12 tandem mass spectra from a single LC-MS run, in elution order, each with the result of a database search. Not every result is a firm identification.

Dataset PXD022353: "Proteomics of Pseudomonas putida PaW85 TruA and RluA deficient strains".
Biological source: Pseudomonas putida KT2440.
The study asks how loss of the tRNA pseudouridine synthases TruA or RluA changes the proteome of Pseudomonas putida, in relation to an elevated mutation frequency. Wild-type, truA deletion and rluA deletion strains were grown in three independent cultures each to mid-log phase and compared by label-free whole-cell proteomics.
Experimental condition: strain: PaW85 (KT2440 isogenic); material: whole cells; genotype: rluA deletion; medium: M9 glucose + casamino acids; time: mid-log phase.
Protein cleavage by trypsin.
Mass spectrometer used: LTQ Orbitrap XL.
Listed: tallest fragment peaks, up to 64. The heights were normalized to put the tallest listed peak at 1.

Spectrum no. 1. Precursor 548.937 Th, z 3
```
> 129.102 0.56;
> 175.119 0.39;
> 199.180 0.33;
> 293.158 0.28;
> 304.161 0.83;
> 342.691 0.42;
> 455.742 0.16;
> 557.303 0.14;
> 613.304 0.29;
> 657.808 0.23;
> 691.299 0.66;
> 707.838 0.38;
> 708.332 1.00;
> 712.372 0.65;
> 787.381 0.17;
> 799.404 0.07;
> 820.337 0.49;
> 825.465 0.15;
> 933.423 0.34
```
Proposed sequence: AN(deam)GNRVVLEGNTDER (high); ANGN(deam)RVVLEGNTDER (very low)
Molecular formula: C65H109N23O27
Bonds covered: 7 of 14
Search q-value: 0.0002
Annotated peaks, taking the likeliest candidate:
```
> 129.102 0.56 = ?;
> 175.119 0.39 = y1;
> 199.180 0.33 = ?;
> 293.158 0.28 = ?;
> 304.161 0.83 = y2;
> 342.691 0.42 = ?;
> 455.742 0.16 = ?;
> 557.303 0.14 = ?;
> 613.304 0.29 = b6;
> 657.808 0.23 = ?;
> 691.299 0.66 = y6;
> 707.838 0.38 = ?;
> 708.332 1.00 = ?;
> 712.372 0.65 = b7;
> 787.381 0.17 = y14++;
> 799.404 0.07 = ?;
> 820.337 0.49 = y7;
> 825.465 0.15 = ?;
> 933.423 0.34 = y8
```

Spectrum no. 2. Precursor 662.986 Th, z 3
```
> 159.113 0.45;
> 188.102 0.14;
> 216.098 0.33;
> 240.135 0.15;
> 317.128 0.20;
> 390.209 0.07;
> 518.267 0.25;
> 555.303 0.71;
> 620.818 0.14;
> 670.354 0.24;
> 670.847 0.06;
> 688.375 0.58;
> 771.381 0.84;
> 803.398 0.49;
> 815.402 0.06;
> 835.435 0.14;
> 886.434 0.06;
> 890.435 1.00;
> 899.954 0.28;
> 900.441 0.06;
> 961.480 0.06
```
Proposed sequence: NTNDPIKNEASN(deam)GLQNTR (high)
Molecular formula: C79H131N27O33
Bonds covered: 7 of 17
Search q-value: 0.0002
Annotated peaks:
```
> 159.113 0.45 = ?;
> 188.102 0.14 = a2;
> 216.098 0.33 = b2;
> 240.135 0.15 = ?;
> 317.128 0.20 = ?;
> 390.209 0.07 = y3;
> 518.267 0.25 = y4;
> 555.303 0.71 = ?;
> 620.818 0.14 = ?;
> 670.354 0.24 = ?;
> 670.847 0.06 = ?;
> 688.375 0.58 = y6;
> 771.381 0.84 = ?;
> 803.398 0.49 = y7;
> 815.402 0.06 = ?;
> 835.435 0.14 = ?;
> 886.434 0.06 = y16++;
> 890.435 1.00 = y8;
> 899.954 0.28 = ?;
> 900.441 0.06 = ?;
> 961.480 0.06 = y9
```

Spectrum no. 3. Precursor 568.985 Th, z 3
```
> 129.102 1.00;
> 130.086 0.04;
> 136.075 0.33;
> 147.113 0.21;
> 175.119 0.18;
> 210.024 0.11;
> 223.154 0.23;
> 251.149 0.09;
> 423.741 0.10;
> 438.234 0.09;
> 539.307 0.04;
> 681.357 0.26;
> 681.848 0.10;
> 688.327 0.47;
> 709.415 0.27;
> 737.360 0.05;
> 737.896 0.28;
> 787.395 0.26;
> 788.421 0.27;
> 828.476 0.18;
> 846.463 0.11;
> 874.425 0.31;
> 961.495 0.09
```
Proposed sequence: KTIGMLVDHGIQHVR with an M+1 precursor (very high)
Molecular formula: C74H126N24O20S
Bonds covered: 8 of 14
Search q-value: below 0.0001
Annotated peaks:
```
> 129.102 1.00 = ?;
> 130.086 0.04 = ?;
> 136.075 0.33 = ?;
> 147.113 0.21 = ?;
> 175.119 0.18 = y1;
> 210.024 0.11 = ?;
> 223.154 0.23 = ?;
> 251.149 0.09 = ?;
> 423.741 0.10 = y7++;
> 438.234 0.09 = ?;
> 539.307 0.04 = y4;
> 681.357 0.26 = y12++;
> 681.848 0.10 = ?;
> 688.327 0.47 = ?;
> 709.415 0.27 = y6;
> 737.360 0.05 = ?;
> 737.896 0.28 = y13++;
> 787.395 0.26 = ?;
> 788.421 0.27 = y14++;
> 828.476 0.18 = ?;
> 846.463 0.11 = y7;
> 874.425 0.31 = ?;
> 961.495 0.09 = y8
```

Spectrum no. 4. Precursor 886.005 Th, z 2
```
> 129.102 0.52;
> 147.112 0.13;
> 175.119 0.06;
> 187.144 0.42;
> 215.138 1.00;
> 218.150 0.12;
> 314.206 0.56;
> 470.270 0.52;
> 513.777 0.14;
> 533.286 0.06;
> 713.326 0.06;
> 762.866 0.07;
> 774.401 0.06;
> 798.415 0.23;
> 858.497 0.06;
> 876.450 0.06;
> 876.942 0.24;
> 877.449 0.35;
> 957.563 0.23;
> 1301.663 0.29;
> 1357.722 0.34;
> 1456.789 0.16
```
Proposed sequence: TLVVDADVVQGDKLVAK with an M+1 precursor (high)
Molecular formula: C78H136N20O26
Bonds covered: 7 of 16
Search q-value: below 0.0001
Annotated peaks:
```
> 129.102 0.52 = y1-H2O;
> 147.112 0.13 = y1;
> 175.119 0.06 = ?;
> 187.144 0.42 = a2;
> 215.138 1.00 = b2;
> 218.150 0.12 = y2;
> 314.206 0.56 = b3;
> 470.270 0.52 = ?;
> 513.777 0.14 = ?;
> 533.286 0.06 = ?;
> 713.326 0.06 = ?;
> 762.866 0.07 = ?;
> 774.401 0.06 = ?;
> 798.415 0.23 = ?;
> 858.497 0.06 = y8;
> 876.450 0.06 = ?;
> 876.942 0.24 = ?;
> 877.449 0.35 = ?;
> 957.563 0.23 = y9;
> 1301.663 0.29 = ?;
> 1357.722 0.34 = y13;
> 1456.789 0.16 = y14
```

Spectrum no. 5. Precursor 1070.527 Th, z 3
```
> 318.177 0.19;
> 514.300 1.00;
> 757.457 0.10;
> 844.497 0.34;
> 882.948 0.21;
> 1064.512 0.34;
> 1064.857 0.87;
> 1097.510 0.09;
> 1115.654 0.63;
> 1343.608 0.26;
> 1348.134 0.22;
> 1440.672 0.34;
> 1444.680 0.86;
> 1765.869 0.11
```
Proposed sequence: SRYGNYIGGEFVTPVKGQYFENTSPVNGK with an M+1 precursor (low)
Annotated peaks:
```
> 318.177 0.19 = y3;
> 514.300 1.00 = y5;
> 757.457 0.10 = ?;
> 844.497 0.34 = ?;
> 882.948 0.21 = y16++;
> 1064.512 0.34 = p-NH3+++;
> 1064.857 0.87 = ?;
> 1097.510 0.09 = b10;
> 1115.654 0.63 = ?;
> 1343.608 0.26 = ?;
> 1348.134 0.22 = b24++;
> 1440.672 0.34 = y13;
> 1444.680 0.86 = b13;
> 1765.869 0.11 = ?
```

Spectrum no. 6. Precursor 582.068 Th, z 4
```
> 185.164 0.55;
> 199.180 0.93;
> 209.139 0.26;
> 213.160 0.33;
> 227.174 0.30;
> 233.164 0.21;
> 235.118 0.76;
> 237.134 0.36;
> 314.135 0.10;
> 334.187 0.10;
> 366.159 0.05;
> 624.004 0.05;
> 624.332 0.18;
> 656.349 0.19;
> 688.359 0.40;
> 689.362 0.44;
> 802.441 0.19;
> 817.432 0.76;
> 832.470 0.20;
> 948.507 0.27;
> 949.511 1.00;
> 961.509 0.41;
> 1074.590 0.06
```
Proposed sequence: LLMPHVPTDVFIEAC(cam)KQVVK with an M+1 precursor (high)
Molecular formula: C106H174N26O28S2
Bonds covered: 7 of 19
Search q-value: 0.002
Annotated peaks:
```
> 185.164 0.55 = ?;
> 199.180 0.93 = a2;
> 209.139 0.26 = ?;
> 213.160 0.33 = ?;
> 227.174 0.30 = b2;
> 233.164 0.21 = ?;
> 235.118 0.76 = ?;
> 237.134 0.36 = ?;
> 314.135 0.10 = internal-PTD;
> 334.187 0.10 = internal-PHV;
> 366.159 0.05 = internal-MPH;
> 624.004 0.05 = y16+++;
> 624.332 0.18 = ?;
> 656.349 0.19 = y17+++;
> 688.359 0.40 = ?;
> 689.362 0.44 = ?;
> 802.441 0.19 = ?;
> 817.432 0.76 = y14++;
> 832.470 0.20 = y7;
> 948.507 0.27 = ?;
> 949.511 1.00 = ?;
> 961.509 0.41 = y8;
> 1074.590 0.06 = y9
```

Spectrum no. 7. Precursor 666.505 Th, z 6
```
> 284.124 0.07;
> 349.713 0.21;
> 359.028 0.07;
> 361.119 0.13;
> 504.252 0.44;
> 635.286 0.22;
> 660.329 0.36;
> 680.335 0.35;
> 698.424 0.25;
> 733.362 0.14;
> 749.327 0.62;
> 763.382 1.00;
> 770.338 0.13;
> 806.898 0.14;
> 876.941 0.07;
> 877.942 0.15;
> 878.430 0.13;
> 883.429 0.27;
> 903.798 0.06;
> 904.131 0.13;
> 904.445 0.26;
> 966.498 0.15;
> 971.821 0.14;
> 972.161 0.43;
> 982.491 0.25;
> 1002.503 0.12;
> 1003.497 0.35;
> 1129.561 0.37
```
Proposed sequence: GFTLDRELGSFVLTHENIRVPETTAEFAINMSNQR with an M+1 precursor (low)
Annotated peaks:
```
> 284.124 0.07 = ?;
> 349.713 0.21 = ?;
> 359.028 0.07 = ?;
> 361.119 0.13 = ?;
> 504.252 0.44 = y4;
> 635.286 0.22 = y5;
> 660.329 0.36 = ?;
> 680.335 0.35 = ?;
> 698.424 0.25 = ?;
> 733.362 0.14 = ?;
> 749.327 0.62 = y6;
> 763.382 1.00 = ?;
> 770.338 0.13 = ?;
> 806.898 0.14 = ?;
> 876.941 0.07 = ?;
> 877.942 0.15 = ?;
> 878.430 0.13 = ?;
> 883.429 0.27 = ?;
> 903.798 0.06 = ?;
> 904.131 0.13 = ?;
> 904.445 0.26 = y16++;
> 966.498 0.15 = ?;
> 971.821 0.14 = b26+++;
> 972.161 0.43 = b26+++ iso1;
> 982.491 0.25 = y17++;
> 1002.503 0.12 = ?;
> 1003.497 0.35 = ?;
> 1129.561 0.37 = ?
```

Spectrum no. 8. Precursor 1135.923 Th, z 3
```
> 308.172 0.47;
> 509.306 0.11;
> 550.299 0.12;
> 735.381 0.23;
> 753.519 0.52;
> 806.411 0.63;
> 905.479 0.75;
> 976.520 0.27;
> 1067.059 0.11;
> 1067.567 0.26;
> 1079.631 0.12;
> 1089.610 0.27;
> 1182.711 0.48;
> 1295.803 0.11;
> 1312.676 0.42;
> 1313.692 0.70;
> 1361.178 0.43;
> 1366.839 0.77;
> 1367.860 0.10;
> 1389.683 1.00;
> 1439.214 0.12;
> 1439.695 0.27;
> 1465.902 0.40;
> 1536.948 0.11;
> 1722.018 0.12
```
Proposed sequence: AGTIALVGPLADAPIDMMGSWAADGKPVHSVTVR with an M+2 precursor (low)
Annotated peaks:
```
> 308.172 0.47 = ?;
> 509.306 0.11 = b6-H2O;
> 550.299 0.12 = ?;
> 735.381 0.23 = ?;
> 753.519 0.52 = ?;
> 806.411 0.63 = ?;
> 905.479 0.75 = ?;
> 976.520 0.27 = ?;
> 1067.059 0.11 = ?;
> 1067.567 0.26 = ?;
> 1079.631 0.12 = b12;
> 1089.610 0.27 = ?;
> 1182.711 0.48 = ?;
> 1295.803 0.11 = ?;
> 1312.676 0.42 = y25++;
> 1313.692 0.70 = ?;
> 1361.178 0.43 = y26++;
> 1366.839 0.77 = ?;
> 1367.860 0.10 = ?;
> 1389.683 1.00 = y27++;
> 1439.214 0.12 = y28++;
> 1439.695 0.27 = ?;
> 1465.902 0.40 = ?;
> 1536.948 0.11 = ?;
> 1722.018 0.12 = ?
```

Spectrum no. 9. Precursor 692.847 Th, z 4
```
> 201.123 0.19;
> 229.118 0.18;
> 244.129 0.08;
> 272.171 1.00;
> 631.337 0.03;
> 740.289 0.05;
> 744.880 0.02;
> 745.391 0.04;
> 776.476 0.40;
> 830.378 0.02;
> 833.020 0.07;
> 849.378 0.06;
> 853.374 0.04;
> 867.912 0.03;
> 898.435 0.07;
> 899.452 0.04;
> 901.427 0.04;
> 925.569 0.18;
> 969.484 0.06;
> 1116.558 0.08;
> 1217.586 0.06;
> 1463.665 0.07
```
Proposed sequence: not identified

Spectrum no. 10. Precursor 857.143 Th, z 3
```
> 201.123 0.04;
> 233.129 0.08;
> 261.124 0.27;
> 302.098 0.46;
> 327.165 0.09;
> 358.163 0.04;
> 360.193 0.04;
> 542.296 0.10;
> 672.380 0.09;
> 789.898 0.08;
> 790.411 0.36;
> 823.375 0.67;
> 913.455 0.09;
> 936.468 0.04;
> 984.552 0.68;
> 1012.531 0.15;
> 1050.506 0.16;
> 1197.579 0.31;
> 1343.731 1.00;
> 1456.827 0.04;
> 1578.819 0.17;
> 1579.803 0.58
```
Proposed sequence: AVTAQAIEEVVIPYVPVEHLVYK with an M+2 precursor (high)
Molecular formula: C121H191N27O34
Bonds covered: 6 of 22
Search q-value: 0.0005
Annotated peaks:
```
> 201.123 0.04 = ?;
> 233.129 0.08 = ?;
> 261.124 0.27 = ?;
> 302.098 0.46 = ?;
> 327.165 0.09 = ?;
> 358.163 0.04 = internal-EEV;
> 360.193 0.04 = internal-PYV;
> 542.296 0.10 = b6;
> 672.380 0.09 = y11++;
> 789.898 0.08 = ?;
> 790.411 0.36 = ?;
> 823.375 0.67 = ?;
> 913.455 0.09 = b9;
> 936.468 0.04 = ?;
> 984.552 0.68 = y8;
> 1012.531 0.15 = b10;
> 1050.506 0.16 = ?;
> 1197.579 0.31 = ?;
> 1343.731 1.00 = y11;
> 1456.827 0.04 = y12;
> 1578.819 0.17 = ?;
> 1579.803 0.58 = ?
```

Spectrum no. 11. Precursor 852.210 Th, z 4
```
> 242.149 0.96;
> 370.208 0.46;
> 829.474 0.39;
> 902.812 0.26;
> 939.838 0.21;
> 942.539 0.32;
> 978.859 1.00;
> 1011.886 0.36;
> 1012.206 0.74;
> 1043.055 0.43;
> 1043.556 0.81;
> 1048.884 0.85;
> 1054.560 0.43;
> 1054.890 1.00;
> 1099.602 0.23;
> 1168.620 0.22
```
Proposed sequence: LQQVTQGLEAHLSDGSVIAC(cam)DLVVSAIGLRPR with an M+3 precursor (low)
Annotated peaks:
```
> 242.149 0.96 = b2;
> 370.208 0.46 = b3;
> 829.474 0.39 = ?;
> 902.812 0.26 = ?;
> 939.838 0.21 = ?;
> 942.539 0.32 = ?;
> 978.859 1.00 = y28+++;
> 1011.886 0.36 = y29+++;
> 1012.206 0.74 = ?;
> 1043.055 0.43 = y20++;
> 1043.556 0.81 = y20++ iso1;
> 1048.884 0.85 = ?;
> 1054.560 0.43 = y30+++;
> 1054.890 1.00 = y30+++ iso1;
> 1099.602 0.23 = y21++;
> 1168.620 0.22 = ?
```

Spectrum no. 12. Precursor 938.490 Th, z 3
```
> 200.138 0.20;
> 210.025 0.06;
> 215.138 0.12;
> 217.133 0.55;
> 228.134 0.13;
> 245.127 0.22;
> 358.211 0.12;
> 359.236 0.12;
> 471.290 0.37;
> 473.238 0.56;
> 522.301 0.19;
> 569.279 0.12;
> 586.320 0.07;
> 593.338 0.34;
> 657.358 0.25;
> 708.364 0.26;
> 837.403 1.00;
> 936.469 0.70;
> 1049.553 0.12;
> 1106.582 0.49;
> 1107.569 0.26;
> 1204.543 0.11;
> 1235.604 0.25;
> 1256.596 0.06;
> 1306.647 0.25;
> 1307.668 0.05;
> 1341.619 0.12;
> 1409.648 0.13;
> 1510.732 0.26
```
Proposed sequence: QLIPFLDIAYQGFAEGLVEDAYAIR with an M+1 precursor (very high)
Molecular formula: C132H198N30O38
Bonds covered: 12 of 24
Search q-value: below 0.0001
Annotated peaks:
```
> 200.138 0.20 = ?;
> 210.025 0.06 = ?;
> 215.138 0.12 = ?;
> 217.133 0.55 = internal-PF-CO;
> 228.134 0.13 = ?;
> 245.127 0.22 = internal-PF;
> 358.211 0.12 = internal-IPF;
> 359.236 0.12 = y3;
> 471.290 0.37 = internal-LIPF;
> 473.238 0.56 = internal-PFLD;
> 522.301 0.19 = y4;
> 569.279 0.12 = ?;
> 586.320 0.07 = internal-PFLDI;
> 593.338 0.34 = y5;
> 657.358 0.25 = internal-PFLDIA;
> 708.364 0.26 = y6;
> 837.403 1.00 = y7;
> 936.469 0.70 = y8;
> 1049.553 0.12 = y9;
> 1106.582 0.49 = y10;
> 1107.569 0.26 = y20++;
> 1204.543 0.11 = ?;
> 1235.604 0.25 = y11;
> 1256.596 0.06 = ?;
> 1306.647 0.25 = y12;
> 1307.668 0.05 = ?;
> 1341.619 0.12 = ?;
> 1409.648 0.13 = ?;
> 1510.732 0.26 = y14
```